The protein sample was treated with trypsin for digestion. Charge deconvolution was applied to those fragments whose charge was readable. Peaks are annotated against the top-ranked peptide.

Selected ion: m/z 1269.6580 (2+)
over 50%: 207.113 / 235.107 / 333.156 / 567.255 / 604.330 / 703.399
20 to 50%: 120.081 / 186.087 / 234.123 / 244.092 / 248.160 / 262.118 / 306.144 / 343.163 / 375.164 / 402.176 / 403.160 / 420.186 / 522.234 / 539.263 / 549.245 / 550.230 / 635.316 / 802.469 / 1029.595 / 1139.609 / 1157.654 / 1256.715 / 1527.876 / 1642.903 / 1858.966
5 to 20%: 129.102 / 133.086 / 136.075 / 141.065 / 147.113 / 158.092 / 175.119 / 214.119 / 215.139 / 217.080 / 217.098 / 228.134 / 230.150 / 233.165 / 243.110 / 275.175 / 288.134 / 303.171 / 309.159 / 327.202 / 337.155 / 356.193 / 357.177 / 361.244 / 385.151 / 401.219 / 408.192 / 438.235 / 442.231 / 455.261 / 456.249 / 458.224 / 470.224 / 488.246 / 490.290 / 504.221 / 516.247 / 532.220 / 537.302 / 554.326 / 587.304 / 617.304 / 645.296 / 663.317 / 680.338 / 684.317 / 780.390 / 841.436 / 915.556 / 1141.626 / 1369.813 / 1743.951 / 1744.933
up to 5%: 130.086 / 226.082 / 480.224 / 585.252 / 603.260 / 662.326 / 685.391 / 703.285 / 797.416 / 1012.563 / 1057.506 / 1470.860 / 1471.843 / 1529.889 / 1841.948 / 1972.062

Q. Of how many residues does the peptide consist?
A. Its length is 23 residues.

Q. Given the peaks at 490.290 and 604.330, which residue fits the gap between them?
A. Observed difference: 114.040. Matching residue: asparagine (N). Residue mass: 114.043.

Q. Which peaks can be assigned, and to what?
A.
mz,ion
147.113,y1 +K
248.160,y2 +T
361.244,y3 +I
490.290,y4 +E
604.330,y5 +N
703.399,y6 +V
802.469,y7 +V
915.556,y8 +L
1029.595,y9 +N
1157.654,y10 +Q
1256.715,y11 +V
1369.813,y12 +I
1470.860,y13 +T
1527.876,y14 +G
1642.903,y15 +N[Deamidated]
1743.951,y16 +T
1858.966,y17 +D
1972.062,y18 +I
235.107,b2 +SF
306.144,b3 +A
420.186,b4 +N
567.255,b5 +F
680.338,b6 +I
129.102,y1-H2O
130.086,y1-NH3
230.150,y2-H2O
587.304,y5-NH3
685.391,y6-H2O
1012.563,y9-NH3
1841.948,y17-NH3
217.098,b2-H2O
288.134,b3-H2O
402.176,b4-H2O
403.160,b4-NH3
549.245,b5-H2O
550.230,b5-NH3
662.326,b6-H2O
663.317,b6-NH3
207.113,a2
539.263,a5
158.092,internal AN-CO
186.087,internal AN
214.119,internal VN
215.139,internal TI
217.080,internal DT
226.082,internal NE-H2O
228.134,internal VQ
234.123,internal NF-CO
243.110,internal QN
244.092,internal NE
262.118,internal NF
327.202,internal NLV
333.156,internal FAN
343.163,internal VNE
356.193,internal QNL
357.177,internal NEI
442.231,internal VVNE
455.261,internal IVQN
456.249,internal VNEI
458.224,internal NEIT
480.224,internal FANF
120.081,imm F

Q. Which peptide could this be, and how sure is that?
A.
* SFANFIDTN[Deamidated]GTIVQNLVVNEITK	confident

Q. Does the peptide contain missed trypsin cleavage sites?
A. It has none.

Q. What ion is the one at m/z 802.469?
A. m/z 802.469 = y7; the last 7 residues (VVNEITK), charge 1+.